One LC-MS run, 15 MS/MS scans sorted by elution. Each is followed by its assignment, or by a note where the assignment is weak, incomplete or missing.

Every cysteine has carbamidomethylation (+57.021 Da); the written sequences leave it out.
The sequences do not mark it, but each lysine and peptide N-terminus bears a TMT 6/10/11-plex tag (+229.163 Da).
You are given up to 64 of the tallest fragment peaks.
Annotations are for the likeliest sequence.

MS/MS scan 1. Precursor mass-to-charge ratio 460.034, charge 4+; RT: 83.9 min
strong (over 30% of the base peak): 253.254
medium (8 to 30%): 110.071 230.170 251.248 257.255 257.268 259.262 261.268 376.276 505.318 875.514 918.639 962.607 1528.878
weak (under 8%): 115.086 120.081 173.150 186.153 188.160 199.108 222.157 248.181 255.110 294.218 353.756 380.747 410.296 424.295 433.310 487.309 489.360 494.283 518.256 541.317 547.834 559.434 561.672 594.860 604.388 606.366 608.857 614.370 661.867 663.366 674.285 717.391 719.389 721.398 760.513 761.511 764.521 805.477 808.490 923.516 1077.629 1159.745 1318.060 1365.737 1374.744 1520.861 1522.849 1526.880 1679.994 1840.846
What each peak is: y1 (376.276), y2 (505.318), y3 (604.388), y4^2 (380.747), y5 (875.514), b1^2 (294.218), b3^2 (424.295), b4 (962.607), b5 (1077.629), y2-H2O (487.309), b6-NH3^2 (608.857), a1 (559.434), imm(F) (120.081), tag ion (230.170)
Leading candidate: KFIDDRVEK, 0.99
Intensity explained: 25%

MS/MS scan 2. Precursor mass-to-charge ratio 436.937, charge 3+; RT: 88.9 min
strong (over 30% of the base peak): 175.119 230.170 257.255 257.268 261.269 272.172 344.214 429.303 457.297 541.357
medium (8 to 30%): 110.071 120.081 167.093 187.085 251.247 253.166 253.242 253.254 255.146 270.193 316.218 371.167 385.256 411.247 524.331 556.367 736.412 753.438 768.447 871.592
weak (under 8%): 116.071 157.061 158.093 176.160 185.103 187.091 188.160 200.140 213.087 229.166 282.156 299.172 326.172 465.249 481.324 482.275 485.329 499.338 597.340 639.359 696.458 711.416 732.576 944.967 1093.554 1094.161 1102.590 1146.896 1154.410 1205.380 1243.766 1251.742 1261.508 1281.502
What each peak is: y1 (175.119), y2 (272.172), y4 (541.357), y6 (753.438), b1 (344.214), b2 (457.297), b3 (556.367), b5 (768.447), y1-NH3 (158.093), y2-NH3 (255.146), y3-NH3 (411.247), y4-NH3 (524.331), y5-NH3 (639.359), y6-NH3 (736.412), a1 (316.218), a2 (429.303), int(PD) (213.087), int(IR) (270.193), int(PDI) (326.172), int(PDIR) (482.275), tag ion (230.170)
Leading candidate: NIVPDIRPR, 0.99
Intensity explained: 57%

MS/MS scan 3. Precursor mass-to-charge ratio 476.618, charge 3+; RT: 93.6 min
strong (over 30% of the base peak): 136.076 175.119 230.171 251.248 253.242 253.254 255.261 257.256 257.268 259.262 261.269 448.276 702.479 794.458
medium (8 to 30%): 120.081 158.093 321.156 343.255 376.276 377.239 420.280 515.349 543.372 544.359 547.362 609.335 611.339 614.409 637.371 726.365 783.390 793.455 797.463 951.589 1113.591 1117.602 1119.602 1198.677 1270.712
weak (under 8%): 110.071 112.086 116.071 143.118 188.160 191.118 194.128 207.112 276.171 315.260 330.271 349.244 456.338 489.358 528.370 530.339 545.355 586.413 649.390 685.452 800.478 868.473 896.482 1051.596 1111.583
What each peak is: y1 (175.119), y4 (702.479), b1 (377.239), b2 (448.276), b3 (611.339), b4 (726.365), b5 (783.390), b6 (896.482), y1-NH3 (158.093), y2-NH3 (515.349), y4-NH3 (685.452), y5-NH3 (800.478), a1 (349.244), a2 (420.280), a6 (868.473), int(GLK) (528.370), imm(R-NH3) (112.086), imm(F) (120.081), imm(Y) (136.076), tag ion (230.171)
Leading candidate: FAYDGLKR, 0.99
Intensity explained: 31%

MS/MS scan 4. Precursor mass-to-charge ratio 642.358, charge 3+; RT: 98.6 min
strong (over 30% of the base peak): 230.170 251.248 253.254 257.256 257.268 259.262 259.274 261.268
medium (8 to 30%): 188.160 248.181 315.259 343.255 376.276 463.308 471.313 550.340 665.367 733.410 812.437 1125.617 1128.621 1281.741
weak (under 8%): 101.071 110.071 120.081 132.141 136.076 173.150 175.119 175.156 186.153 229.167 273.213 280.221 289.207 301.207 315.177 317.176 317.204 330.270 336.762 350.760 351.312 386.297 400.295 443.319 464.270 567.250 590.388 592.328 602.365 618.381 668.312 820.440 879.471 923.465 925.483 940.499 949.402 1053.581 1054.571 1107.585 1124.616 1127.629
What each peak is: y1 (175.119), y5 (567.250), b2^2 (350.760), b3^2 (400.295), y9-CH4SO (949.402), imm(Y) (136.076), tag ion (230.170)
Leading candidate: KLVIPSDM(+15.99)GYGDR, 0.90
Intensity explained: 13%

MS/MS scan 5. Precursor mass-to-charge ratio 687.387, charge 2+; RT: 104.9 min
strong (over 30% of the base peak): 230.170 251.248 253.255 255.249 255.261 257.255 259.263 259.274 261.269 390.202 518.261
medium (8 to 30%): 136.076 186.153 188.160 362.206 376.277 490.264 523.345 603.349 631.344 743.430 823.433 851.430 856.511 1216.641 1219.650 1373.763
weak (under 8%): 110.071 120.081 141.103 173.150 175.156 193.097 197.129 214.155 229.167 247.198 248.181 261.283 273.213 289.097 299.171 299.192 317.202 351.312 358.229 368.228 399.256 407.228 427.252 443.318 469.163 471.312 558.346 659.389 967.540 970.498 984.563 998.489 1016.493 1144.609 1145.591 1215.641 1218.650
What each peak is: y1 (376.277), y2 (523.345), y4 (743.430), y5 (856.511), b1 (390.202), b2 (518.261), b3 (631.344), b5 (851.430), b6 (998.489), y6-NH3 (967.540), a1 (362.206), a2 (490.264), a3 (603.349), a5 (823.433), a6 (970.498), p (1373.763), int(QIG) (299.171), imm(F) (120.081), imm(Y) (136.076), tag ion (230.170)
Leading candidate: CQIGYFK, 0.90
Intensity explained: 33%

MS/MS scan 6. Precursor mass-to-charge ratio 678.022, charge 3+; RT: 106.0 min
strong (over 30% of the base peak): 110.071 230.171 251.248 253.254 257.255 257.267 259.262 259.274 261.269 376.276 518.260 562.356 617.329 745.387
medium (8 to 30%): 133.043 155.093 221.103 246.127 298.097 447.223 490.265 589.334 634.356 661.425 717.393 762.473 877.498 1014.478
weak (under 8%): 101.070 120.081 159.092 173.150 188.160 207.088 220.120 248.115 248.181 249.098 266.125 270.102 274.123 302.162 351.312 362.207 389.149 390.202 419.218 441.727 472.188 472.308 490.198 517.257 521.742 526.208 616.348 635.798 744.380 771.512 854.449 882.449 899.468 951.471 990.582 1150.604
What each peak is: y1 (376.276), y2 (562.356), y3 (661.425), y4 (762.473), y5 (877.498), y6 (990.582), b1 (390.202), b2 (447.223), b3 (518.260), b4 (617.329), b5 (745.387), b6 (882.449), b6^2 (441.727), b7^2 (521.742), b9^2 (635.798), a1 (362.207), a3 (490.265), a4 (589.334), a5 (717.393), a6 (854.449), int(CI-CO) (246.127), int(QH) (266.125), int(HC-CO) (270.102), int(CI) (274.123), int(HC) (298.097), int(CID) (389.149), int(CIDT) (490.198), int(HCID) (526.208), imm(Q) (101.070), imm(H) (110.071), imm(C(cam)) (133.043), imm(W) (159.092), tag ion (230.171)
Leading candidate: CGAVQHCIDTVWK, 0.99
Intensity explained: 63%

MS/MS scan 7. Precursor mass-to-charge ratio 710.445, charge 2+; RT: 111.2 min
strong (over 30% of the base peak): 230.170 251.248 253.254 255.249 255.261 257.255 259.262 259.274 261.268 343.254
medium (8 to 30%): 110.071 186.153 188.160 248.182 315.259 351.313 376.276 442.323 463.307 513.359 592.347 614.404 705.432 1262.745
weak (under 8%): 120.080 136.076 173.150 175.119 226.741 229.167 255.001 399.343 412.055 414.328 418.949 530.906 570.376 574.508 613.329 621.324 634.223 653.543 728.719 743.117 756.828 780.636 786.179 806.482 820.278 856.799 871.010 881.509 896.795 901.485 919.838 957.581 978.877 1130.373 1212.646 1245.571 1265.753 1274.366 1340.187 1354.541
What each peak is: y1 (376.276), y2 (463.307), y3 (592.347), y4 (705.432), y5 (806.482), b1 (343.254), b2 (442.323), b3 (513.359), b4 (614.404), b7 (957.581), a1 (315.259), a2 (414.328), tag ion (230.170)
Leading candidate: LVATTLESK, 0.90
Intensity explained: 23%

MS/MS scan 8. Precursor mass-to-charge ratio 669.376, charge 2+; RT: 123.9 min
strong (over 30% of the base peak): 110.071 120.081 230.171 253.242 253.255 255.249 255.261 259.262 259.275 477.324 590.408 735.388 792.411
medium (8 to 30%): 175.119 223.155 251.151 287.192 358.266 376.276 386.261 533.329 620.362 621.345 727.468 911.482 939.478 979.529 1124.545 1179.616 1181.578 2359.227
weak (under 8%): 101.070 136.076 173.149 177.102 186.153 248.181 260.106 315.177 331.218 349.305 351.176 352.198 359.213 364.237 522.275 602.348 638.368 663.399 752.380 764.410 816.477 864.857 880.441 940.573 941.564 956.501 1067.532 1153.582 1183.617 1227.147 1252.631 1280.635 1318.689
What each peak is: y1 (175.119), y7 (816.477), b1 (359.213), b2 (522.275), b3 (621.345), b4 (752.380), b5 (880.441), a1 (331.218), imm(Q) (101.070), imm(Y) (136.076), tag ion (230.171)
Leading candidate: EYVMQVLAR, 0.90
Intensity explained: 11%

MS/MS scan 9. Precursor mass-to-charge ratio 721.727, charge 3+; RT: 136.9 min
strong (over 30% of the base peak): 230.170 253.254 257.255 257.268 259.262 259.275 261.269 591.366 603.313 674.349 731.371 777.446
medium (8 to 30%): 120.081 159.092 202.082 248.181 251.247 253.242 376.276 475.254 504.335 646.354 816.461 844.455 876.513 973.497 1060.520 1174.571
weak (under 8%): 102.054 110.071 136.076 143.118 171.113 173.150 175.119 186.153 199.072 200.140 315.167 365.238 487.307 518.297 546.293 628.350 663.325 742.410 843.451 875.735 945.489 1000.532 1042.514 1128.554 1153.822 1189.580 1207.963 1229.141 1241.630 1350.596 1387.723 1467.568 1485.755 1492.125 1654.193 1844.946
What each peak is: y1 (376.276), y2 (504.335), y3 (591.366), y4 (777.446), y5 (876.513), b2 (475.254), b3 (546.293), b4 (603.313), b5 (674.349), b6 (731.371), b7 (844.455), b8 (973.497), b10 (1174.571), y2-NH3 (487.307), b9-H2O (1042.514), a3 (518.297), a5 (646.354), a7 (816.461), int(GL-CO) (143.118), int(GL) (171.113), int(SN) (202.082), int(SNL) (315.167), imm(E) (102.054), imm(W) (159.092), tag ion (230.170)
Leading candidate: MNAGAGLESNLVWSQK, 0.99
Intensity explained: 59%

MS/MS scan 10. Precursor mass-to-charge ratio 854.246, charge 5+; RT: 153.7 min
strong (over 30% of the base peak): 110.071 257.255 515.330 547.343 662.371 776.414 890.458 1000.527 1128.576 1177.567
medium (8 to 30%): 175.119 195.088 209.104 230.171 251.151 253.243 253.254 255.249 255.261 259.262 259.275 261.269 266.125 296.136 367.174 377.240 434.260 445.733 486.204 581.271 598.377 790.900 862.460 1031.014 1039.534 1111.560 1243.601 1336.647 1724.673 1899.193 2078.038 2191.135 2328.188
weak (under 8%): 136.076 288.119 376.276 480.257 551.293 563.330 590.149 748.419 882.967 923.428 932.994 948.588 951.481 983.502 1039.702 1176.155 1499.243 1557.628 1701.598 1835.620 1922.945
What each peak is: y1 (175.119), y4 (515.330), y8 (1000.527), y9 (1128.576), y10 (1243.601), y15 (2078.038), y15^2 (1039.534), y16 (2191.135), y17 (2328.188), b1 (377.240), b2 (434.260), b3 (547.343), b4 (662.371), b5 (776.414), b6 (890.458), b9 (1177.567), y8-NH3 (983.502), y9-NH3 (1111.560), y15-NH3^2 (1031.014), a5 (748.419), a6 (862.460), int(GH) (195.088), int(HA) (209.104), int(LH) (251.151), int(GHA) (266.125), int(TAD) (288.119), int(TGH) (296.136), int(TGHA) (367.174), int(PCLD) (486.204), imm(H) (110.071), imm(Y) (136.076), tag ion (230.171)
Leading candidate: FGLDNNTADVTGHALALHLNEAYKDQPCLDLINR, 0.90
Intensity explained: 67%

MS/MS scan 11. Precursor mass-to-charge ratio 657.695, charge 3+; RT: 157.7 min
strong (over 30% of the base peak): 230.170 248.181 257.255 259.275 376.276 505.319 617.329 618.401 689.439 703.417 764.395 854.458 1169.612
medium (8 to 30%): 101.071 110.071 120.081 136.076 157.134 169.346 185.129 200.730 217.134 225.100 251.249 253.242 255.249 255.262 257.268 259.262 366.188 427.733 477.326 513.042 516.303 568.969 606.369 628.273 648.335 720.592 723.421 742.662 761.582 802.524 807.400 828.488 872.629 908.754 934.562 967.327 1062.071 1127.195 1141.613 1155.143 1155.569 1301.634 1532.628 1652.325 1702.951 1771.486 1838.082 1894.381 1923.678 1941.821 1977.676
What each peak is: y1 (376.276), y2 (477.326), y3 (606.369), y4 (703.417), b3 (617.329), b4 (764.395), b7 (1155.569), imm(F) (120.081), imm(Y) (136.076), tag ion (230.170)
Leading candidate: NLCFIYDLPETK, 0.99
Intensity explained: 21%

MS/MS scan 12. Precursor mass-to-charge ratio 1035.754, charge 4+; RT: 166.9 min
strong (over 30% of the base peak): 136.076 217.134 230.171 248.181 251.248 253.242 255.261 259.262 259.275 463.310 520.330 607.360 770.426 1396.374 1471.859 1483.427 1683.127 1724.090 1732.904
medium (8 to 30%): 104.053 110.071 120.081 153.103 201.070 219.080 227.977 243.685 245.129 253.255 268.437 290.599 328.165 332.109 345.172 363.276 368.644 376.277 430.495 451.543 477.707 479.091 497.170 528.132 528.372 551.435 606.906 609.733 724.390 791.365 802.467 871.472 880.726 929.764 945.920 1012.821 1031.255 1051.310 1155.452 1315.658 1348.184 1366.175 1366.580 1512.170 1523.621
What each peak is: y1 (376.277), y2 (463.310), y3 (520.330), y4 (607.360), y5 (770.426), y6 (871.472), b10-H2O (1366.580), p-H2O^4 (1031.255), int(TDD) (332.109), imm(M) (104.053), imm(H) (110.071), imm(F) (120.081), imm(Y) (136.076), tag ion (230.171)
Leading candidate: MSTPFTDDMEIFLDHQGTSSELISQASATYSGSK, 0.60

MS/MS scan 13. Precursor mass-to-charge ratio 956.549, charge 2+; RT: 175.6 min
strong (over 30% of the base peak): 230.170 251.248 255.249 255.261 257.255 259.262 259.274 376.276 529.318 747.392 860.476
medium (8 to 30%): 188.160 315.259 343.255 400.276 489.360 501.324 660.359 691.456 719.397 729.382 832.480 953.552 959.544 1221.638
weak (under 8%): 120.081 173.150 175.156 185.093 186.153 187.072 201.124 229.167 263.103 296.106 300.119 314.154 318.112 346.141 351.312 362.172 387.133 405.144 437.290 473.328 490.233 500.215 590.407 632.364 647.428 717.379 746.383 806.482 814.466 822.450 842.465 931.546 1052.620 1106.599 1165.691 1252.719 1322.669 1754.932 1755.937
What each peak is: y1 (376.276), y2 (489.360), y3 (590.407), y4 (691.456), y5 (806.482), y6 (953.552), y7 (1052.620), b1 (343.255), b2 (400.276), b3 (529.318), b4 (660.359), b5 (747.392), b6 (860.476), b7 (959.544), b9 (1221.638), b5-H2O (729.382), b6-H2O (842.465), a1 (315.259), a3 (501.324), a4 (632.364), a5 (719.397), a6 (832.480), a7 (931.546), int(GEM) (318.112), int(VFD) (362.172), int(GEMS) (405.144), imm(F) (120.081), tag ion (230.170)
Leading candidate: LGEMSIVFDTTLK, 0.99
Intensity explained: 50%

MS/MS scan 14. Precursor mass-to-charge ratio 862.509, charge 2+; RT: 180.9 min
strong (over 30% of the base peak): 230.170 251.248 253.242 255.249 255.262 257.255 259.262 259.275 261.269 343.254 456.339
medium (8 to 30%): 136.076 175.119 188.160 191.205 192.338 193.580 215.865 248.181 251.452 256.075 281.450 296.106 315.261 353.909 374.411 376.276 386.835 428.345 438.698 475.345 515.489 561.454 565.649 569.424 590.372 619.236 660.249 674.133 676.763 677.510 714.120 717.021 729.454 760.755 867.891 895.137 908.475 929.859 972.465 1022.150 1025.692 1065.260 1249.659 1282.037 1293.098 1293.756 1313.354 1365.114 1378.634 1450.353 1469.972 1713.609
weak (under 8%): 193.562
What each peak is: y1 (376.276), y2 (475.345), y3 (590.372), b1 (343.254), b2 (456.339), b3 (569.424), b4 (729.454), a1 (315.261), a2 (428.345), imm(Y) (136.076), tag ion (230.170)
Leading candidate: LILCYLEDVK, 0.99
Intensity explained: 25%

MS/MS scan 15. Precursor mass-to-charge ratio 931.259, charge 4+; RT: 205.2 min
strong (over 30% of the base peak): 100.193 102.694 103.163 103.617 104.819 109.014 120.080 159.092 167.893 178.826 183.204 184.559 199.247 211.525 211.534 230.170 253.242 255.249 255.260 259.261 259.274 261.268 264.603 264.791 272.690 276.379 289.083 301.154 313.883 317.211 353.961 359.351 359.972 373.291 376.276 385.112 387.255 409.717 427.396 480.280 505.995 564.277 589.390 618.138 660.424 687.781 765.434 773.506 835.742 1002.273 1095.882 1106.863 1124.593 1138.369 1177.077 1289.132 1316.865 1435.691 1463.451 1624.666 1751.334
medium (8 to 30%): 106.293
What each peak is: y1 (376.276), y3 (589.390), y4 (660.424), y5 (773.506), y5^2 (387.255), b10^2 (765.434), imm(F) (120.080), imm(W) (159.092), tag ion (230.170)
Leading candidate: QAGLTKDEIDMWEINEAFSNVVLANVK, 0.60

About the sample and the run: Species: Mytilus galloprovincialis. The sample: material: oocytes; multiplexed conditions: seawater control, DMSO 1.5 M, ethylene glycol 1.5 M, each cryoprotectant with flash freezing or monitored slow freezing; fraction: 6. The peptides come from proteins digested with trypsin. Source instrument: LTQ Orbitrap Elite.